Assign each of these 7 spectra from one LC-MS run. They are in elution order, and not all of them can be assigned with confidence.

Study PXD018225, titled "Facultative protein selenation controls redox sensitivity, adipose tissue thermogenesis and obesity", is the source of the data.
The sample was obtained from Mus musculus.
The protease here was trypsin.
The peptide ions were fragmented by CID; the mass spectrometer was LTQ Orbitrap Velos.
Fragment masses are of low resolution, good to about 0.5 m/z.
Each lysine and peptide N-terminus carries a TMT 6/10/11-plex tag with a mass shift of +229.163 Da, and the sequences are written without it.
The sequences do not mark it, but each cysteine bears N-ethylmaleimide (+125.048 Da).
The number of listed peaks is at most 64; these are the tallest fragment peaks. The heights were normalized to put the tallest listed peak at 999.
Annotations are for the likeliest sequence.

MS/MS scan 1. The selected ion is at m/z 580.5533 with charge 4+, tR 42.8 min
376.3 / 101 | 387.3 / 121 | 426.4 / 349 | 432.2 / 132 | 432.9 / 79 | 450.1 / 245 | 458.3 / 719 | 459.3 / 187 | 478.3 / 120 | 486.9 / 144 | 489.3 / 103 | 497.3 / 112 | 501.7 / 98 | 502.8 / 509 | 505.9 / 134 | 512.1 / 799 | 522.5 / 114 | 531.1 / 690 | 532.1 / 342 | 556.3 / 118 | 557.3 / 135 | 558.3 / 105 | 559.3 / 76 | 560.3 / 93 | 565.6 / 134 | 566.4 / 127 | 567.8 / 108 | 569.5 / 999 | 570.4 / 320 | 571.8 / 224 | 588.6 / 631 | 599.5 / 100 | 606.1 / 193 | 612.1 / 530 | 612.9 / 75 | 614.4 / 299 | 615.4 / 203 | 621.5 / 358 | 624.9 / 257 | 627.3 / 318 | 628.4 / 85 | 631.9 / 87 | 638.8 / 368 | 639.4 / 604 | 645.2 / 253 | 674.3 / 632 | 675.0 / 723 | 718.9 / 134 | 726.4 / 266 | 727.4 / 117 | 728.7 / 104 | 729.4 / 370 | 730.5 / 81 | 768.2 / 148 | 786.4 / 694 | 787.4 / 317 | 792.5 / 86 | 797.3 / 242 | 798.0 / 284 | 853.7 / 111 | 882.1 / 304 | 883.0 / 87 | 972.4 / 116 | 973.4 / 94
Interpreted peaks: no assignments
Sequence: unidentified

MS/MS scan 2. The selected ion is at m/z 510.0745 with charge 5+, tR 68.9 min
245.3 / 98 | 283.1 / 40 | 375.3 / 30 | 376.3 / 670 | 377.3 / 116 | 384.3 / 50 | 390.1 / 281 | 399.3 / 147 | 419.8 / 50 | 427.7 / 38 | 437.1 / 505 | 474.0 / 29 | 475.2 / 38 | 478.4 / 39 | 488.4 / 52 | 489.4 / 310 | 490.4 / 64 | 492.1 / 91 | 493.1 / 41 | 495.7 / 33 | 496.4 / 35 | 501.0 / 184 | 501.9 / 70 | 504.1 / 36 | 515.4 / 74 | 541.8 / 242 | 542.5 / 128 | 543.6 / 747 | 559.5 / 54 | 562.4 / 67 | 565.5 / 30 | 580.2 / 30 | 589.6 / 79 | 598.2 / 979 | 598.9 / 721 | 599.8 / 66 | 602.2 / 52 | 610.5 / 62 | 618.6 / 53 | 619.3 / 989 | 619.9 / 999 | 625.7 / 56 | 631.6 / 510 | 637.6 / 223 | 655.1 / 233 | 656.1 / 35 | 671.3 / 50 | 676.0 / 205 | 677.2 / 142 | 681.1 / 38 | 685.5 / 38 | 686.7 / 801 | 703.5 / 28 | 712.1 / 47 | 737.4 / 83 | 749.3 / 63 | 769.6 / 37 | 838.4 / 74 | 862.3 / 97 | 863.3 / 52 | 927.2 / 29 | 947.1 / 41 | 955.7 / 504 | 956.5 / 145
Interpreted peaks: y_1 +K (376.3) | y_2 +I (489.4) | y_9^2 (676.0) | y_15^3 (686.7) | b_5 (703.5) | b_8^2 +HQN (541.8) | b_9^2 +I (598.2) | b_10^2 +I (655.1) | b_11^2 +N (712.1) | b_12^2 +D (769.6) | b_14^2 +CS (927.2) | b_15^2 +G (955.7) | b_5-18 (685.5) | y_2^2 or b_3^2 (245.3) | y_8^2 or y_3-17 (619.3) | y_1 13C (377.3) | y_2 13C (490.4)
Sequence: GAMITHQNIINDCSGFIK at M+1
Est. probability: 99%
Mods: only the fixed ones
Molecular formula: C106[13C]8H183N27[15N]2O32S2
Intensity explained: 45%
Protein: Long-chain-fatty-acid--CoA ligase 1 (Acsl1, P41216)
Organism: Mus musculus

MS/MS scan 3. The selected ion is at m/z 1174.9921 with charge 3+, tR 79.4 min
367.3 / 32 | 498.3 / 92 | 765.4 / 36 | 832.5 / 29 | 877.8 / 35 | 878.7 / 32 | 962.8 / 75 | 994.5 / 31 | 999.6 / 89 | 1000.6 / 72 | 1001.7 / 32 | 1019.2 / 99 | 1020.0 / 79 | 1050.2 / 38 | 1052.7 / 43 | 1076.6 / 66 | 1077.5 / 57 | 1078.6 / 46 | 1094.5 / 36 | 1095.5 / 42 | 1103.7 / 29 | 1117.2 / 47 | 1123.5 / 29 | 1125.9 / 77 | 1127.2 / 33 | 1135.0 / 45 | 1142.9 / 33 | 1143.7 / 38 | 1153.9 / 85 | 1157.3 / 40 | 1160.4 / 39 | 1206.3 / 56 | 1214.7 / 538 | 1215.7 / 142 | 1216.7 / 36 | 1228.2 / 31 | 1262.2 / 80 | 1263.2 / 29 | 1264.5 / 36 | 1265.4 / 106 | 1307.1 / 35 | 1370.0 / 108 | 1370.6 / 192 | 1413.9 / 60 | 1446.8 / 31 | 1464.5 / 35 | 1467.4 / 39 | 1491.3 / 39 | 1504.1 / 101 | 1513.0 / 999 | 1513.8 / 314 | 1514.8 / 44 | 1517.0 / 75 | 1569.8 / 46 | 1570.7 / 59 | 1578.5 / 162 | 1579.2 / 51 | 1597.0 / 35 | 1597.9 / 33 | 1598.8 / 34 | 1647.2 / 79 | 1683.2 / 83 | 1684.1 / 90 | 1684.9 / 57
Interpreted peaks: y_21^2 (1214.7) | y_22^2 +T (1265.4) | y_24^2 +PI (1370.6) | y_25^2 +S (1413.9) | y_26^2 +T (1464.5) | y_27^2 +P (1513.0) | y_28^2 +M (1578.5) | b_1 +H (367.3) | b_2 +M (498.3) | b_8 (1094.5) | b_5-18 (765.4) | b_8-18 (1076.6) | y_27-18^2 or y_27-17^2 (1504.1) | b_8-18 13C (1077.5)
Sequence: HMPTSPITPPPVPGERPPSSMVPSILVN(+0.98)K at M+1
Est. probability: 55%
Close rivals: HMPTSPITPPPVPGERPPSSMVPSILVNK at M+2 [30%]
The extra dalton could be deamidation or an isotope peak.
Protein: Glutathione hydrolase 5 proenzyme (Ggt5, Q9Z2A9)
Organism: Mus musculus

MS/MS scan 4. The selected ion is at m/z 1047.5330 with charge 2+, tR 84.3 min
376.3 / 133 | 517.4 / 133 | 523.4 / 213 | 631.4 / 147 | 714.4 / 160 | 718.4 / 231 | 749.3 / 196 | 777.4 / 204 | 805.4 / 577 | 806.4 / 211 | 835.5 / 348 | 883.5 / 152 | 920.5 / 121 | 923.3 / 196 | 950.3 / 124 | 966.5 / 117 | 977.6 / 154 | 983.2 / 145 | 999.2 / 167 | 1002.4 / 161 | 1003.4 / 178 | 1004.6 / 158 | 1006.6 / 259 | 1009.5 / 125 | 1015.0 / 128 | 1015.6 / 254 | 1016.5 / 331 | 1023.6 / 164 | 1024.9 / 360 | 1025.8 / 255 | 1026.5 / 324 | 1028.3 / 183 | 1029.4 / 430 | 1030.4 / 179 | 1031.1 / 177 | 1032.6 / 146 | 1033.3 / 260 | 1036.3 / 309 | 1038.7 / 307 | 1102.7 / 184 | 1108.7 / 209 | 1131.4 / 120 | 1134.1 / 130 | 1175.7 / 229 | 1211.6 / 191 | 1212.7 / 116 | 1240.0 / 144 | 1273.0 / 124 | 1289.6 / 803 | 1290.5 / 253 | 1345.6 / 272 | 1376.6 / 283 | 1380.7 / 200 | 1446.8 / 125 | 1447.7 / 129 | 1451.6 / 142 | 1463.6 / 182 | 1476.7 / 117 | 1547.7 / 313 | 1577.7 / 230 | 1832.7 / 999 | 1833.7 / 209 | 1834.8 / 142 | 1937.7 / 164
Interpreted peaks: y_7 (749.3) | y_10 +SGL (1006.6) | y_12 +PW (1289.6) | y_13 +S (1376.6) | y_14 +S (1463.6) | y_15 +N (1577.7) | b_4 (631.4) | b_5 +S (718.4) | b_6 +S (805.4) | b_9 +PWS (1175.7) | b_11 +GL (1345.6) | b_12 +M (1476.7) | b_13 +A (1547.7) | b_16 +LGN(+0.98) (1832.7) | a_2 (376.3) | a_6 (777.4) | prec-18^2 (1038.7) | b_6 13C (806.4) | y_12 13C (1290.5) | b_16 13C (1833.7)
Sequence: SSLNSSPWSGLMALGN(+0.98)SR
Est. probability: 95%
Mods: deamidation on N16
Molecular formula: C86[13C]4H145N24[15N]O30S
Intensity explained: 43%
Protein: Dolichyl-diphosphooligosaccharide--protein glycosyltransferase subunit STT3B (Stt3b, Q3TDQ1)
Organism: Mus musculus

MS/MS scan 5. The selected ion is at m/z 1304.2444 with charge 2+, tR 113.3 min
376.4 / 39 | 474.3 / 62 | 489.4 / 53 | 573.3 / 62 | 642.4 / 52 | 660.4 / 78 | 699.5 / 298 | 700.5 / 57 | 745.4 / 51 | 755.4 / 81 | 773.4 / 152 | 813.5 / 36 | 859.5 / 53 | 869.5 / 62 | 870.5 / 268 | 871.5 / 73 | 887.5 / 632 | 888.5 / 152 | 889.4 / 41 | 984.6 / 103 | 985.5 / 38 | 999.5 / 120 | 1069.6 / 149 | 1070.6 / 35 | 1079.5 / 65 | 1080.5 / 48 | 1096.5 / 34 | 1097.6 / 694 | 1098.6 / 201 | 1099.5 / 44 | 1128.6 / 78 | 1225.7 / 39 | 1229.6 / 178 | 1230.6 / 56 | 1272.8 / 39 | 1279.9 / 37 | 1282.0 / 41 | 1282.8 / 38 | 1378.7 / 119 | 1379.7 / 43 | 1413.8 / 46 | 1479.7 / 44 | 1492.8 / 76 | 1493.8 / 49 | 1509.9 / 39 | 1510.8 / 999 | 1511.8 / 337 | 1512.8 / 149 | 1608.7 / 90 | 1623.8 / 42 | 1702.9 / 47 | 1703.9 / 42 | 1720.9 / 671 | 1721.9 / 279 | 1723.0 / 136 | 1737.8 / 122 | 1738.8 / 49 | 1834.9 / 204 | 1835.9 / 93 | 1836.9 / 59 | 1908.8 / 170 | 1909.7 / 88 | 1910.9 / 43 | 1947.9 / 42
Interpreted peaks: y_1 +K (376.4) | y_2 +L (489.4) | y_4 +PL (699.5) | y_5 +N (813.5) | y_6 +G (870.5) | y_7 +E (999.5) | y_8 +E (1128.6) | y_9 +T (1229.6) | y_11 +LA (1413.8) | y_12 +P (1510.8) | y_13 +L (1623.8) | y_14 +P (1720.9) | y_15 +N (1834.9) | y_16 +L (1947.9) | b_2 +N(+0.98)E (474.3) | b_3 +V (573.3) | b_4 +S (660.4) | b_5 +L (773.4) | b_6 +N (887.5) | b_7 +P (984.6) | b_8 +L (1097.6) | b_11 +PLA (1378.7) | b_12 +T (1479.7) | b_13 +E (1608.7) | b_14 +E (1737.8) | b_16 +GN (1908.8) | y_12-18 (1492.8) | y_14-18 (1702.9) | b_5-18 (755.4) | b_6-18 (869.5) | b_8-18 (1079.5) | a_5 (745.4) | a_6 (859.5) | a_8 (1069.6) | y_4 13C (700.5) | y_6 13C (871.5) | b_6 13C (888.5) | b_7 13C (985.5) | b_8 13C (1098.6) | y_9 13C (1230.6) | b_11 13C (1379.7) | y_12 13C (1511.8) | y_14 13C (1721.9) | b_14 13C (1738.8) | y_15 13C (1835.9) | b_16 13C (1909.7)
Sequence: N(+0.98)EVSLNPLPLATEEGNPLLK
Est. probability: 90%
Mods: deamidation on N1
Molecular formula: C111[13C]8H197N25[15N]2O37
Intensity explained: 89%
Protein: Neutral amino acid transporter B(0) (Slc1a5, P51912)
Organism: Mus musculus

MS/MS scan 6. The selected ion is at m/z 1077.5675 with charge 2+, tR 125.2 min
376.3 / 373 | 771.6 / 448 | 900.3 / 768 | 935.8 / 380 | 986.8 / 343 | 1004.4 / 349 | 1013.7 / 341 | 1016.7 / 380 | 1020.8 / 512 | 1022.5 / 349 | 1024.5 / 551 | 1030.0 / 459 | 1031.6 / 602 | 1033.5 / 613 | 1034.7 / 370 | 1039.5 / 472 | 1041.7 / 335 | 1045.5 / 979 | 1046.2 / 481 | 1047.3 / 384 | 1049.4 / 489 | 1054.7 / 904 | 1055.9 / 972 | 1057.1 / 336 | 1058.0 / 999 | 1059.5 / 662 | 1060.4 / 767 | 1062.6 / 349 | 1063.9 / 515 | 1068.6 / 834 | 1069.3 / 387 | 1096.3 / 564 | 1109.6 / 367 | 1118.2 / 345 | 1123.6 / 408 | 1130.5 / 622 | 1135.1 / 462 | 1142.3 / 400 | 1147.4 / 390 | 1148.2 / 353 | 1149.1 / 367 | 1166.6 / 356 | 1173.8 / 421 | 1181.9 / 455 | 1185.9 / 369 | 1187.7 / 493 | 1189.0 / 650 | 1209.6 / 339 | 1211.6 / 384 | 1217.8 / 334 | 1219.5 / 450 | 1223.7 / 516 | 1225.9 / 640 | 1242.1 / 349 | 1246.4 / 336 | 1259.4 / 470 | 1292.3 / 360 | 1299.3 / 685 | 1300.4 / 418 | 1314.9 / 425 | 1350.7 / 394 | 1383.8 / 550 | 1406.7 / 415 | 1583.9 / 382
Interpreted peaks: y_1 +K (376.3) | y_7 (1024.5) | y_8 +V (1123.6) | y_10 +EM (1383.8) | y_12 +AE (1583.9) | b_6 (900.3) | b_7 +M (1031.6) | b_8 +V (1130.5) | b_9 +E (1259.4) | b_10 +F (1406.7) | prec-18^2 (1068.6)
Sequence: NVQAEEMVEFS(+27.99)SGLK
Est. probability: 45%
Close rivals: NVQAEEMVEFSS(+27.99)GLK [45%]
Too few site-determining ions to place the modification firmly.
Protein: ATP synthase F(1) complex subunit alpha, mitochondrial (Atp5f1a, Q03265)
Organism: Mus musculus

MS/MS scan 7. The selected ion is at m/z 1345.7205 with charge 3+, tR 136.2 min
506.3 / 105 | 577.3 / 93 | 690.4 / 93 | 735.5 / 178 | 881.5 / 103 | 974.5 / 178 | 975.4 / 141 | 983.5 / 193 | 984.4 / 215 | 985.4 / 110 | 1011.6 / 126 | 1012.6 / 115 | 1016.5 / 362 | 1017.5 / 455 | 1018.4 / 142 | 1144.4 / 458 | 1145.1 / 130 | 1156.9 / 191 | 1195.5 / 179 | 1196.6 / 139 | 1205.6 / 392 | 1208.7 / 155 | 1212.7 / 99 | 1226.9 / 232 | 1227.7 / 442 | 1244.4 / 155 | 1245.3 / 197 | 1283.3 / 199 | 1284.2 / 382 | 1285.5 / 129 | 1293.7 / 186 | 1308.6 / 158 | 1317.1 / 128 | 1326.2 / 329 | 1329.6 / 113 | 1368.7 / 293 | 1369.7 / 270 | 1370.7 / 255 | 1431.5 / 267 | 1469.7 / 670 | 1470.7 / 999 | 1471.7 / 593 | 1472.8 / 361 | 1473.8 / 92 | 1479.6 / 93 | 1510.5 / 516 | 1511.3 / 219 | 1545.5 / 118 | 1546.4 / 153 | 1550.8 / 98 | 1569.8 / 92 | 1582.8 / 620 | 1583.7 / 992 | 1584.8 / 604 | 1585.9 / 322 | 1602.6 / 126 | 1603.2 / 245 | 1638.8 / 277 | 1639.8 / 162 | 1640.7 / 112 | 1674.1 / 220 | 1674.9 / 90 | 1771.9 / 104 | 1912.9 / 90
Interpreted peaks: y_9 (974.5) | y_13 (1368.7) | y_16 +AVT (1639.8) | y_20^2 (1011.6) | y_24^2 (1226.9) | b_8 (1016.5) | b_11 +PAT (1285.5) | b_14 +ALL (1582.8) | y_15-18 (1550.8) | y_14^2 or b_13^2 (735.5) | b_24^2 or y_25^2 (1283.3) | y_14 or b_13 (1469.7) | y_9 13C (975.4) | y_13 13C (1369.7) | y_16 13C (1640.7)
Sequence: AM(+15.99)QAAGQIPATALLPTMTPDGLAVTPTPVPVVGSQMTR at M+1
Est. probability: 35%
Close rivals: AM(+15.99)Q(+0.98)AAGQIPATALLPTMTPDGLAVTPTPVPVVGSQMTR [15%]; AM(+15.99)QAAGQ(+0.98)IPATALLPTMTPDGLAVTPTPVPVVGSQMTR [5%]
The extra dalton could be deamidation or an isotope peak.